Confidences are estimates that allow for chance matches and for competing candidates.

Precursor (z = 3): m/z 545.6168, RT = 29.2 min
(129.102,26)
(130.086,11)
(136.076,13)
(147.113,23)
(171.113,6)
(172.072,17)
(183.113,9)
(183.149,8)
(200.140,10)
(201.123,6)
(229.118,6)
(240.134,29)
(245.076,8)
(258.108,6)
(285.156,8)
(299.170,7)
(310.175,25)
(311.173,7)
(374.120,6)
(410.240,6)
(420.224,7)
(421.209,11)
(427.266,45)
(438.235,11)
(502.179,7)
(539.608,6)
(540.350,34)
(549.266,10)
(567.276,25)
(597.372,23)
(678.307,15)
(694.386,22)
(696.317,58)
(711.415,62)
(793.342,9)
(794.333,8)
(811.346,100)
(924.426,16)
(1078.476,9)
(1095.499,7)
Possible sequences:
* KQAVIGNLDEEQYK [99%]
Mods: none; Molecular formula: C71H115N19O25; Monoisotopic mass: 1633.8312 Da; Error: -1.6 ppm; Share of listed intensity explained: 95%; Backbone bonds with an ion: 10 of 13; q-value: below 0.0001; Neutral mass: 1633.829 Da
Explained peaks:
- 129.102: y1-H2O
- 130.086: y1-NH3
- 136.076: imm. Y
- 147.113: y1
- 171.113: internal AV
- 172.072: internal GN
- 201.123: internal LD-CO
- 229.118: internal LD
- 240.134: b2-NH3
- 245.076: internal DE
- 258.108: internal EQ
- 285.156: internal IGN
- 299.170: internal QAV
- 310.175: y2
- 311.173: b3-NH3
- 374.120: internal DEE
- 410.240: b4-NH3
- 420.224: y3-H2O
- 421.209: y3-NH3
- 427.266: b4
- 438.235: y3
- 502.179: internal DEEQ
- 539.608: parent-H2O^3+
- 540.350: b5
- 549.266: y4-H2O
- 567.276: y4
- 597.372: b6
- 678.307: y5-H2O
- 694.386: b7-NH3
- 696.317: y5
- 711.415: b7
- 793.342: y6-H2O
- 811.346: y6
- 924.426: y7
- 1078.476: y9-NH3
- 1095.499: y9

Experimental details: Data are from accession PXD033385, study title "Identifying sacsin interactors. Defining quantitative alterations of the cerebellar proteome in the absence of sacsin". The study's record names Homo sapiens and Mus musculus. Sample details: strain: C57BL/6; material: cerebellum; genotype: wild type; extract: whole tissue lysate (8 M urea); method: Orbitrap Exploris 480. Enzyme used for proteolysis: trypsin. The fragmentation method was HCD.